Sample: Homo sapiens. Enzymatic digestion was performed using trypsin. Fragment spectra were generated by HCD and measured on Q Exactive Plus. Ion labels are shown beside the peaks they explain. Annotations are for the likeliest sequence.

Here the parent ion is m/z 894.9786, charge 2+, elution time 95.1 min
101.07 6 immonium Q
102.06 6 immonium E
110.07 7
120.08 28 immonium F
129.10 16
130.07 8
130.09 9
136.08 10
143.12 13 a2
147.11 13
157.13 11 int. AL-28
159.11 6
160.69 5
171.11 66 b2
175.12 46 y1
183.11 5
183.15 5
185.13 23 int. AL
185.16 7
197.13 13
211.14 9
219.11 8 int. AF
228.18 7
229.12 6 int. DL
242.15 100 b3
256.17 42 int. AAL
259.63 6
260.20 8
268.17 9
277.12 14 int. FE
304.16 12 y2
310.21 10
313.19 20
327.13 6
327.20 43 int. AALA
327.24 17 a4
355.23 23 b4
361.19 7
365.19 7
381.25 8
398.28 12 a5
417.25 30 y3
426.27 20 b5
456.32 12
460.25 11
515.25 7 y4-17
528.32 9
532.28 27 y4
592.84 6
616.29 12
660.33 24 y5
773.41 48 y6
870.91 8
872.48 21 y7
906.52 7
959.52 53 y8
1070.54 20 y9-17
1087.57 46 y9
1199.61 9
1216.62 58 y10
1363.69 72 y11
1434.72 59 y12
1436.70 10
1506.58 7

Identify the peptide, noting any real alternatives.
VAALAFEQSVLQDLER, probability 99%

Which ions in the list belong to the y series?
y1, y2, y3, y4, y5, y6, y7, y8, y9, y10, y11 and y12.

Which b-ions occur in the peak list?
b2, b3, b4 and b5.

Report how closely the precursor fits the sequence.
We calculate m/z 894.9782, so the error is +0.5 ppm.